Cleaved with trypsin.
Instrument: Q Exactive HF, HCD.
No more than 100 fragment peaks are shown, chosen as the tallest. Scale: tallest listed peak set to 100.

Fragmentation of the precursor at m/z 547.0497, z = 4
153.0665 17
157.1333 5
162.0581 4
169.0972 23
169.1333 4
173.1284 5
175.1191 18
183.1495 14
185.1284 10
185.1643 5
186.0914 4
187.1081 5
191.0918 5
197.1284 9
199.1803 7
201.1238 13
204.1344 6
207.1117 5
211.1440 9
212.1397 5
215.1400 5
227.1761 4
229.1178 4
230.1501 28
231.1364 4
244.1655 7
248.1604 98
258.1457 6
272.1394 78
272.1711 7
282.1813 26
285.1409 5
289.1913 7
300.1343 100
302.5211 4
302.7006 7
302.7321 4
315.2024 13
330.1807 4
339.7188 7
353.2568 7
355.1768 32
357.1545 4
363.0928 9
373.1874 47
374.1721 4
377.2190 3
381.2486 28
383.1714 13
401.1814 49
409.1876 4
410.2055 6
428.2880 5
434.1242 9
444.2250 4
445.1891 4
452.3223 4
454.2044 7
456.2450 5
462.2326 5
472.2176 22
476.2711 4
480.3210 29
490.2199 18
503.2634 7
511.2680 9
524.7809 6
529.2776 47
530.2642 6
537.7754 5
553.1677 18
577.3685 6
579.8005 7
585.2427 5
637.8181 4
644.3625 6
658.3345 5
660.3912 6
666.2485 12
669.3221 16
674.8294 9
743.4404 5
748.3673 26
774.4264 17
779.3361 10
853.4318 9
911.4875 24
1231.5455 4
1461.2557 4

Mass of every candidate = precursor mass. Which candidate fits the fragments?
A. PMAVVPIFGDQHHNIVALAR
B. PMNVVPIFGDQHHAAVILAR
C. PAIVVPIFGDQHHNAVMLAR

Answer: C

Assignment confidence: almost certain, 99%
Annotated peaks: y1 (175.1191), y6 (660.3912), y7 (774.4264), y8 (911.4875), y8^2 (456.2450), y9^2 (524.7809), y12^2 (674.8294), y13^2 (748.3673), y15^2 (853.4318), b2 (169.0972), b3 (282.1813), b4 (381.2486), b5 (480.3210), b6 (577.3685), y11-NH3^2 (637.8181), a4 (353.2568), a5 (452.3223), internal PIFGD (530.2642)